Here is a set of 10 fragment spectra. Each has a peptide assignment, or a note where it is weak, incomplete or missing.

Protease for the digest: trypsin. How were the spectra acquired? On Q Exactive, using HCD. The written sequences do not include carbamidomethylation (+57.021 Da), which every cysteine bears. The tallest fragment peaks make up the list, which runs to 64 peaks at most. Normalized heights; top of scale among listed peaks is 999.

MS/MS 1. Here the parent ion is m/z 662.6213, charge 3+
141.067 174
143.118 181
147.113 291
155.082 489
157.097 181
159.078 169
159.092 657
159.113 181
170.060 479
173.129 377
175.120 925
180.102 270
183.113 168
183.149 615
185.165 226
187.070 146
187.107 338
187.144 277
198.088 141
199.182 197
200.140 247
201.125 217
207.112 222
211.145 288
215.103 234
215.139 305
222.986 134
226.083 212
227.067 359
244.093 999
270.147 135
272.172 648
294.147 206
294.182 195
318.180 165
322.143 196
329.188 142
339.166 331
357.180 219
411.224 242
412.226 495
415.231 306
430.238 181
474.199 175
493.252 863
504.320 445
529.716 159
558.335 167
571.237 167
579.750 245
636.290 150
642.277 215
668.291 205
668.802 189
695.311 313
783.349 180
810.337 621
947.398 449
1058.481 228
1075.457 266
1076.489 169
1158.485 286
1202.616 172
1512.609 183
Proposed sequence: DQLM[+15.9949]FLM[+15.9949]QHDSDGFNR [0.99]
Mods: oxidation on M4 and oxidation on M7 | Chemical formula: C83H124N24O29S2 | Intensity explained: 33%
Marked peaks: [(175.120, "y1"), (493.252, "y4"), (695.311, "y6"), (810.337, "y7"), (947.398, "y8"), (474.199, "y8++"), (1075.457, "y9"), (668.291, "y11++"), (244.093, "b2"), (357.180, "b3"), (529.716, "y9-NH3++"), (636.290, "y11-CH4SO++"), (226.083, "b2-H2O"), (227.067, "b2-NH3"), (339.166, "b3-H2O")]

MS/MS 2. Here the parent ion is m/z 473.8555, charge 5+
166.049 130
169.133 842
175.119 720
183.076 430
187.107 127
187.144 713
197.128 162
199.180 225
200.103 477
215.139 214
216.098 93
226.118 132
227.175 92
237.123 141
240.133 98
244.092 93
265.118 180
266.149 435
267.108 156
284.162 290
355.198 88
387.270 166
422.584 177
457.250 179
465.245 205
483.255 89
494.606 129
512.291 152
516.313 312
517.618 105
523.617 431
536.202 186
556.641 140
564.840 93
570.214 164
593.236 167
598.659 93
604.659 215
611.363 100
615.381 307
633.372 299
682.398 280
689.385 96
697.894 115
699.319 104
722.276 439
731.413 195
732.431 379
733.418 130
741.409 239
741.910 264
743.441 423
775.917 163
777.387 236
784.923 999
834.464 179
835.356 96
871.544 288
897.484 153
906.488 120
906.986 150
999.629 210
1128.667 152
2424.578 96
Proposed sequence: AQPVSAGSVSSEHEKKQVEVLR [0.99]
Mods: none | Chemical formula: C100H169N31O35 | Intensity explained: 67%
Marked peaks: [(175.119, "y1"), (387.270, "y3"), (516.313, "y4"), (615.381, "y5"), (743.441, "y6"), (871.544, "y7"), (999.629, "y8"), (1128.667, "y9"), (564.840, "y9++"), (633.372, "y10++"), (422.584, "y10+++"), (697.894, "y11++"), (741.409, "y12++"), (494.606, "y12+++"), (784.923, "y13++"), (523.617, "y13+++"), (834.464, "y14++"), (556.641, "y14+++"), (906.488, "y16++"), (604.659, "y16+++"), (200.103, "b2"), (483.255, "b5"), (689.385, "y11-NH3++"), (775.917, "y13-H2O++"), (897.484, "y16-H2O++"), (183.076, "b2-NH3"), (465.245, "b5-H2O"), (169.133, "int(PV-CO)"), (187.107, "int(VS)"), (197.128, "int(PV)"), (216.098, "int(SAG)"), (226.118, "int(QP)"), (266.149, "int(PVS-H2O)"), (267.108, "int(EH)"), (284.162, "int(PVS)"), (355.198, "int(PVSA)"), (741.910, "y12++ M+1"), (906.986, "y16++ M+1")]

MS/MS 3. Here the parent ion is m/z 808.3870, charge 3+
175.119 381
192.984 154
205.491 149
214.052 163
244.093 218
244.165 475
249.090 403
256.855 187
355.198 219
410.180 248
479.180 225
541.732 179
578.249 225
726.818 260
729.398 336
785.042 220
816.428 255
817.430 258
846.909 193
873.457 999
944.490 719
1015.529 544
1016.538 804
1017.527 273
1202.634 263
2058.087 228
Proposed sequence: TM[+15.9949]TEVSTAADQASVAAGSGQQGLAR [0.90]
Mods: oxidation on M2 | Chemical formula: C96H163N31O40S | Intensity explained: 53%
Marked peaks: [(175.119, "y1"), (729.398, "y7"), (816.428, "y8"), (873.457, "y9"), (944.490, "y10"), (1015.529, "y11"), (249.090, "b2"), (479.180, "b4"), (578.249, "b5"), (244.093, "int(DQ)"), (817.430, "y8 M+1")]

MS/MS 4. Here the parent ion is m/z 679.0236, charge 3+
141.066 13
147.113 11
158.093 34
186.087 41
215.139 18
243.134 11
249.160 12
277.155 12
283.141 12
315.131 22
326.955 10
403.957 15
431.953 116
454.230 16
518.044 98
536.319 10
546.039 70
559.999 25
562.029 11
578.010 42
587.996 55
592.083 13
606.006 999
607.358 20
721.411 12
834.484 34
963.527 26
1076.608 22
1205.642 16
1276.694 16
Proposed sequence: NAELMSLAEIEGGIAGFGKK [0.90]
Mods: none | Chemical formula: C89H147N23O29S | Intensity explained: 14%
Marked peaks: [(147.113, "y1"), (536.319, "y5"), (607.358, "y6"), (834.484, "y9"), (963.527, "y10"), (1076.608, "y11"), (1205.642, "y12"), (1276.694, "y13"), (186.087, "b2"), (315.131, "b3"), (158.093, "a2")]

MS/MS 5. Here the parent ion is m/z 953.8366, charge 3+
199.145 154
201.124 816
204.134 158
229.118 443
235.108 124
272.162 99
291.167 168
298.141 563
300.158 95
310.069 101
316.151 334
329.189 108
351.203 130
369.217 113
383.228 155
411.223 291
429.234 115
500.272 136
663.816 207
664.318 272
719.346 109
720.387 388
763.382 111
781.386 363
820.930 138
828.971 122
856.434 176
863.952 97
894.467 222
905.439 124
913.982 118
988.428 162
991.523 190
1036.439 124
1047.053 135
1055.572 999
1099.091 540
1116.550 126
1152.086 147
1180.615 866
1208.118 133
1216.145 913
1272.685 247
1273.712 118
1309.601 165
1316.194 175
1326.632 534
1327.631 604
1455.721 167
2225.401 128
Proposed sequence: DLSLAYSPGVAEPVREIARDPELAYK [0.90]
Mods: none | Chemical formula: C128H203N33O41 | Intensity explained: 58%
Marked peaks: [(720.387, "y6"), (991.523, "y8"), (828.971, "y14++"), (1055.572, "y19++"), (1099.091, "y20++"), (1180.615, "y21++"), (1216.145, "y22++"), (1272.685, "y23++"), (1316.194, "y24++"), (229.118, "b2"), (316.151, "b3"), (429.234, "b4"), (500.272, "b5"), (1047.053, "y19-NH3++"), (298.141, "b3-H2O"), (411.223, "b4-H2O"), (201.124, "a2"), (235.108, "int(AY)"), (272.162, "int(SLA)"), (300.158, "int(VAE)")]

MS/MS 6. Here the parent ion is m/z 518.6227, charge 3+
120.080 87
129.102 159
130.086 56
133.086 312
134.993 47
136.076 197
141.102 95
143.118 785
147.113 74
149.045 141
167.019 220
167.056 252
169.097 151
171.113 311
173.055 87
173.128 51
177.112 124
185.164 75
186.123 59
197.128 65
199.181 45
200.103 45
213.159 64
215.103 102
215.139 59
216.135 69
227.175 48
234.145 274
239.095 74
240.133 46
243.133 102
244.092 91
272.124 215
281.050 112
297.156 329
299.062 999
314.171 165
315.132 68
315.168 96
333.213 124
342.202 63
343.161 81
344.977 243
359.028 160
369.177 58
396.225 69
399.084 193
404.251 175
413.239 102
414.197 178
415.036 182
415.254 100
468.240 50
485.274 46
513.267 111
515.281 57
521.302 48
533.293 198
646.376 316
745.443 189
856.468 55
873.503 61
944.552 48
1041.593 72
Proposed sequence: AVVDGAPAQVLEAVSK [0.99]
Mods: none | Chemical formula: C68H116N18O23 | Intensity explained: 46%
Marked peaks: [(147.113, "y1"), (234.145, "y2"), (333.213, "y3"), (404.251, "y4"), (533.293, "y5"), (646.376, "y6"), (745.443, "y7"), (873.503, "y8"), (1041.593, "y10"), (521.302, "y10++"), (171.113, "b2"), (513.267, "b6"), (129.102, "y1-H2O"), (130.086, "y1-NH3"), (216.135, "y2-H2O"), (515.281, "y5-H2O"), (143.118, "a2"), (485.274, "a6"), (240.133, "int(APA)"), (244.092, "int(DGA)"), (272.124, "int(VDG)"), (297.156, "int(PAQ)"), (314.171, "int(VVD)"), (342.202, "int(VLE)"), (343.161, "int(VDGA)"), (396.225, "int(PAQV)"), (413.239, "int(VLEA)")]

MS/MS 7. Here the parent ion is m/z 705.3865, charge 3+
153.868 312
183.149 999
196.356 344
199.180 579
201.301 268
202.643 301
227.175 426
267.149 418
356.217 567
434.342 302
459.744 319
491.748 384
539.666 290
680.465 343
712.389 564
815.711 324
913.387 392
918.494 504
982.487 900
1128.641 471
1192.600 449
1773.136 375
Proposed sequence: LIELDQPLPLPSYEM[+15.9949]VLK [0.60]
Marked peaks: [(982.487, "y8"), (491.748, "y8++"), (227.175, "b2"), (356.217, "b3"), (712.389, "b6"), (918.494, "y8-CH4SO"), (199.180, "a2")]

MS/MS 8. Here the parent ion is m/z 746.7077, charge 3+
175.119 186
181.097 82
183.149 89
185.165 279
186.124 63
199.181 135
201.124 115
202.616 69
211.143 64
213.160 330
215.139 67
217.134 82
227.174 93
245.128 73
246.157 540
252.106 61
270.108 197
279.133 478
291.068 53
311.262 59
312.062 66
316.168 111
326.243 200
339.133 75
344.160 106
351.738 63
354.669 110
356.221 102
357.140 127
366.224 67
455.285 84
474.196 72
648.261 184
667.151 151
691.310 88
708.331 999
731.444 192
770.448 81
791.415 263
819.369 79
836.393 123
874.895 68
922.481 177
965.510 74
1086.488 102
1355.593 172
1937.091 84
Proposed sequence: IVLIEPFAPGDSYQPSYDAR [0.90]
Mods: none | Chemical formula: C103H152N24O32 | Intensity explained: 64%
Marked peaks: [(175.119, "y1"), (246.157, "y2"), (181.097, "y3++"), (708.331, "y6"), (354.669, "y6++"), (836.393, "y7"), (1086.488, "y9"), (1355.593, "y12"), (213.160, "b2"), (326.243, "b3"), (344.160, "y3-NH3"), (691.310, "y6-NH3"), (819.369, "y7-NH3"), (185.165, "a2"), (199.181, "int(LI-CO)"), (217.134, "int(PF-CO)"), (227.174, "int(LI)"), (245.128, "int(PF)"), (270.108, "int(PGD)"), (316.168, "int(PFA)"), (356.221, "int(LIE)"), (357.140, "int(PGDS)"), (455.285, "int(VLIE)"), (648.261, "int(PGDSYQ)")]

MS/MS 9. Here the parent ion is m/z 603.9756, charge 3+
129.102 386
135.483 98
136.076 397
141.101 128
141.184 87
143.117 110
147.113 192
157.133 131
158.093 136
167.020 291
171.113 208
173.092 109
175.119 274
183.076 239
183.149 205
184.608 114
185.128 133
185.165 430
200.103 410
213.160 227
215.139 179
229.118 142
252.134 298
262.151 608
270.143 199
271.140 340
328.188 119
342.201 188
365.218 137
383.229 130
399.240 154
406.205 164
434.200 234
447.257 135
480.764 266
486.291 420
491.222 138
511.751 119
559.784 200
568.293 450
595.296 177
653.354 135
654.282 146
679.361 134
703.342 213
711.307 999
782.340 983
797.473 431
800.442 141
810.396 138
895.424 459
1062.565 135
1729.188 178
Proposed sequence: AQAYPATLVIAGYNDSR [0.99]
Mods: none | Chemical formula: C80H124N22O26 | Intensity explained: 56%
Marked peaks: [(175.119, "y1"), (262.151, "y2"), (491.222, "y4"), (654.282, "y5"), (711.307, "y6"), (782.340, "y7"), (895.424, "y8"), (200.103, "b2"), (271.140, "b3"), (434.200, "b4"), (703.342, "b7"), (158.093, "y1-NH3"), (183.076, "b2-NH3"), (157.133, "int(IA-CO)"), (173.092, "int(AT)"), (185.128, "int(IA)"), (185.165, "int(LV-CO)"), (213.160, "int(LV)"), (215.139, "int(TL)"), (252.134, "int(PAT-H2O)"), (270.143, "int(PAT)"), (383.229, "int(PATL)"), (136.076, "Imm-Y")]

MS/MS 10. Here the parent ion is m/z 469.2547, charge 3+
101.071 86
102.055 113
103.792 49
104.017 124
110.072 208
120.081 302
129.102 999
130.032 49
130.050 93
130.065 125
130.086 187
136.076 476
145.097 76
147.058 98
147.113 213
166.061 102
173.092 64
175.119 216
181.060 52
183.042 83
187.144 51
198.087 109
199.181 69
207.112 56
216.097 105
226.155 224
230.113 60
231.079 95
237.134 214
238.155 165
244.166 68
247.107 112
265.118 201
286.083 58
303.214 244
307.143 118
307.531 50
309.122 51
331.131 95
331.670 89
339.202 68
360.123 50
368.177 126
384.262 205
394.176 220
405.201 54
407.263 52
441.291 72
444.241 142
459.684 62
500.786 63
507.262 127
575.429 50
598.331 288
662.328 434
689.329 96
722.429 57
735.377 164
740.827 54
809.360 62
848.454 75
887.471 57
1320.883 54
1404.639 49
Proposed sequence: EYIIPKPM[+15.9949]DKR [0.99]
Mods: oxidation on M8 | Chemical formula: C63H104N16O18S | Intensity explained: 28%
Marked peaks: [(175.119, "y1"), (303.214, "y2"), (662.328, "y5"), (331.670, "y5++"), (887.471, "y7"), (444.241, "y7++"), (500.786, "y8++"), (598.331, "b5-H2O"), (102.055, "a1"), (265.118, "a2"), (360.123, "int(PM[+15.9949]D)"), (136.076, "Imm-Y")]